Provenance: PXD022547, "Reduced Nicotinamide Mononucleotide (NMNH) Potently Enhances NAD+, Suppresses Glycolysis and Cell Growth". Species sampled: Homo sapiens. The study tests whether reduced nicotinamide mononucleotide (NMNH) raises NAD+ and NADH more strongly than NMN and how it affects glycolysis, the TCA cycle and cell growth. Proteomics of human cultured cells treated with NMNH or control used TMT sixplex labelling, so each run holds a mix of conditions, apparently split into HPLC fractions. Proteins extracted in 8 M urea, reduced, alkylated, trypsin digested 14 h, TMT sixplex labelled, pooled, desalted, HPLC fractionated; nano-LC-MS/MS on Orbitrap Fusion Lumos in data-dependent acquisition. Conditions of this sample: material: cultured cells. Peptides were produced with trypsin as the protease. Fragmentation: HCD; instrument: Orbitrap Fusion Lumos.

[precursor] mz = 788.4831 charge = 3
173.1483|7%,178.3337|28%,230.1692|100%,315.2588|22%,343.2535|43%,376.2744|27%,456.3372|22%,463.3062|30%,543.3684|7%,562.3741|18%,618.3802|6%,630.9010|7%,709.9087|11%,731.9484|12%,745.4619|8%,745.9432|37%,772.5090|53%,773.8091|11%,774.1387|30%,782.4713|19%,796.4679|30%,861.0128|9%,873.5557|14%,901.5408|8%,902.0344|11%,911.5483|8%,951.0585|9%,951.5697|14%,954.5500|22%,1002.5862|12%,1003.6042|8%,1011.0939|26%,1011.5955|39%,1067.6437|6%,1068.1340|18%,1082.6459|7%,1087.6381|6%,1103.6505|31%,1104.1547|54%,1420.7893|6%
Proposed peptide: (tmt)-IISTTASK(tmt)TETPIVSK(tmt) [99%]
Modifications: a TMT 6/10/11-plex tag on the N-terminus, a TMT 6/10/11-plex tag on K8 and a TMT 6/10/11-plex tag on K16
Chemical formula: C97[13C]12H190N21[15N]3O32
Calculated mass: 2362.4292 Da
Precursor error: -0.7 ppm
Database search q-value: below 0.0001
From protein: Vesicle-associated membrane protein-associated protein B/C (VAPB, O95292)
Taxon: Homo sapiens
Measured neutral mass: 2362.427 Da
Order not shown by the fragments: A6-K8, T9-E10, P12-I13
Fragment annotation: 230.1692 -> cleaved tag; 315.2588 -> a1; 343.2535 -> b1; 376.2744 -> y1; 456.3372 -> b2; 463.3062 -> y2; 543.3684 -> b3; 562.3741 -> y3; 630.9010 -> b8^2; 745.4619 -> b5; 745.9432 -> b10^2; 772.5090 -> y5; 782.4713 -> p-H2O^3; 796.4679 -> b11^2; 873.5557 -> y6; 901.5408 -> b13^2; 902.0344 -> y13-H2O^2; 951.0585 -> b14^2; 954.5500 -> y14^2; 1011.0939 -> y15^2; 1011.5955 -> y15^2+i; 1103.6505 -> y8